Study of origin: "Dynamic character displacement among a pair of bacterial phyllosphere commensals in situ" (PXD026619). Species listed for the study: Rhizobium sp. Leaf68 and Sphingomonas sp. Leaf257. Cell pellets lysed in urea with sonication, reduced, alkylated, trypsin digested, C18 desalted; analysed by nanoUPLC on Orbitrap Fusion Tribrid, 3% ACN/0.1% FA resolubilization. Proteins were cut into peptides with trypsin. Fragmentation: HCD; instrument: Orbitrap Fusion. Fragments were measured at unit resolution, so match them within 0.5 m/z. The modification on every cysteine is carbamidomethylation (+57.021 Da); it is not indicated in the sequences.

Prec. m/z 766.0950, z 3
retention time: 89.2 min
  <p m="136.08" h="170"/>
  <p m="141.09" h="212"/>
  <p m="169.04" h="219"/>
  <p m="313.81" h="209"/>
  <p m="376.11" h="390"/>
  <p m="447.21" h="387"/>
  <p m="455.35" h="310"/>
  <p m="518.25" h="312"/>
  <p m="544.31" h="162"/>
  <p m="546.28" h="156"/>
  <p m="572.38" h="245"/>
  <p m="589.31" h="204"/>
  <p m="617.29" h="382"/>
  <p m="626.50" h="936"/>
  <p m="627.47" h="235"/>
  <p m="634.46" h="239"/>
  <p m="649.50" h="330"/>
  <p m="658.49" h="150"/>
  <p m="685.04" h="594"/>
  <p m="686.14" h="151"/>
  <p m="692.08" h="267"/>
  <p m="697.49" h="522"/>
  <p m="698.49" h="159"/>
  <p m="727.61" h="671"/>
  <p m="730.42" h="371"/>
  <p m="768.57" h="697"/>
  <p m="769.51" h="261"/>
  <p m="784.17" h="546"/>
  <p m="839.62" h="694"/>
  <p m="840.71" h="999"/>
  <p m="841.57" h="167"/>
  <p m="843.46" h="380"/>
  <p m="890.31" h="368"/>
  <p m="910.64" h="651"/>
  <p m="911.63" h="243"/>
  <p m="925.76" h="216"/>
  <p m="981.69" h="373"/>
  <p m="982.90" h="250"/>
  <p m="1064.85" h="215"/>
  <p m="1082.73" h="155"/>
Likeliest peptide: APYDAVLIADGGATAAAAAPIIKR
Reliability: possible, 50%
Also possible: APYDAVLIADGGATAAAAAPILKR - possible, 50%
Fragment assignments under the best match: 136.08 -> imm. Y, 141.09 -> a2, 169.04 -> b2, 313.81 -> y5++, 447.21 -> b4, 518.25 -> b5, 572.38 -> b12++, 589.31 -> a6, 617.29 -> b6, 626.50 -> y5, 627.47 -> y5 iso1, 634.46 -> y14++, 649.50 -> b14-H2O++, 658.49 -> b14++, 685.04 -> b15-H2O++, 692.08 -> y15++, 697.49 -> y6, 698.49 -> y6 iso1, 727.61 -> y16++, 730.42 -> b7, 768.57 -> y7, 769.51 -> y7 iso1, 784.17 -> y17++, 839.62 -> y8, 840.71 -> y18++, 843.46 -> b8, 890.31 -> y19++, 910.64 -> y9, 911.63 -> y9 iso1, 925.76 -> y20++, 981.69 -> y10, 1064.85 -> y22++, 1082.73 -> y11